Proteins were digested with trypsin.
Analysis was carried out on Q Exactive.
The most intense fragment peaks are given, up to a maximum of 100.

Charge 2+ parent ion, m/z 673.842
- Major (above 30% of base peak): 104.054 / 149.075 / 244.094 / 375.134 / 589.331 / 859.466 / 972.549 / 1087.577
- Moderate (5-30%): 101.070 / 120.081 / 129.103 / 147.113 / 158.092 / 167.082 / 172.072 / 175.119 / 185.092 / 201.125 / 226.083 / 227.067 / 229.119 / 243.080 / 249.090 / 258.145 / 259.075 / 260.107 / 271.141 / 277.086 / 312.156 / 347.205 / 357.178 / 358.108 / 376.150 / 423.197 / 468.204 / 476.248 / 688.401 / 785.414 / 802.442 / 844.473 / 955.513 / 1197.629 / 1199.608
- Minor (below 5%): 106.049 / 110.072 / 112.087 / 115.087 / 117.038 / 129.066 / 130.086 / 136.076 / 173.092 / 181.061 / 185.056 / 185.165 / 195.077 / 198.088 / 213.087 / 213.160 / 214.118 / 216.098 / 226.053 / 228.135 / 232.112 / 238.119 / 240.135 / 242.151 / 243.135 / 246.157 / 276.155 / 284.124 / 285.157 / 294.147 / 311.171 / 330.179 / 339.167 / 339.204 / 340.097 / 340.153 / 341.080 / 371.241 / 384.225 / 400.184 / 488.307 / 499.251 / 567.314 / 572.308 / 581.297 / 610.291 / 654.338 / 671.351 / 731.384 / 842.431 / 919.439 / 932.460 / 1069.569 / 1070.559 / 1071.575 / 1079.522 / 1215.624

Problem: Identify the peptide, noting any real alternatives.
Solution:
#1 MQDIGNVLETAR, probability 99%

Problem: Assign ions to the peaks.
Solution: 175.12 is y1 | 246.16 is y2 | 347.21 is y3 | 476.25 is y4 | 589.33 is y5 | 688.40 is y6 | 802.44 is y7 | 859.47 is y8 | 972.55 is y9 | 1087.58 is y10 | 260.11 is b2 | 375.13 is b3 | 158.09 is y1-NH3 | 330.18 is y3-NH3 | 572.31 is y5-NH3 | 785.41 is y7-NH3 | 842.43 is y8-NH3 | 1069.57 is y10-H2O | 1070.56 is y10-NH3 | 1197.63 is y11-H2O | 243.08 is b2-NH3 | 358.11 is b3-NH3 | 232.11 is a2 | 172.07 is int(GN) | 173.09 is int(TA) | 185.17 is int(VL-CO) | 201.13 is int(DI-CO) | 213.16 is int(VL) | 214.12 is int(NV) | 216.10 is int(QD-CO) | 229.12 is int(DI) | 243.14 is int(LE) | 244.09 is int(QD) | 271.14 is int(GNV) | 285.16 is int(IGN) | 357.18 is int(QDI) | 384.23 is int(IGNV) | 400.18 is int(DIGN) | 101.07 is immonium Q | 104.05 is immonium M | 112.09 is immonium R-NH3

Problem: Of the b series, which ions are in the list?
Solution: b2 and b3.

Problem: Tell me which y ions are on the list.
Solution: y1, y2, y3, y4, y5, y6, y7, y8, y9 and y10.

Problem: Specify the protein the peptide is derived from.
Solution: HTH cro/C1-type domain-containing protein (HMPREF9195_02266, A0AA87TE20, Treponema medium), residues 1 to 12.